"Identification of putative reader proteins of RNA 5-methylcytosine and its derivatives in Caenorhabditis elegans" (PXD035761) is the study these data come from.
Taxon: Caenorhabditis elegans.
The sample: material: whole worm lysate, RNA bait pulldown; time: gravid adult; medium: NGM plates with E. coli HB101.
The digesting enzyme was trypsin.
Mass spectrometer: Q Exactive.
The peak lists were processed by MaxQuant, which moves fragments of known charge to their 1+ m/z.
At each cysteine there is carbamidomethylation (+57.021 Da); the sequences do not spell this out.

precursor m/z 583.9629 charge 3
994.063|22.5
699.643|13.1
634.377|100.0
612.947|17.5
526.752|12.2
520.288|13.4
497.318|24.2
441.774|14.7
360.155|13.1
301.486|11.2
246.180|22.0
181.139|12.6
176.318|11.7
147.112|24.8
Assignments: 147.112: y1; 246.180: y2; 497.318: b4; 634.377: b5
Candidate: RLVQHPNSYFM[Oxidation]DVK, 90%
Mods: oxidation on M11
Chemical formula: C78H120N22O22S
Error: +0.0 ppm
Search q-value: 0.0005
Precursor neutral mass: 1748.867 Da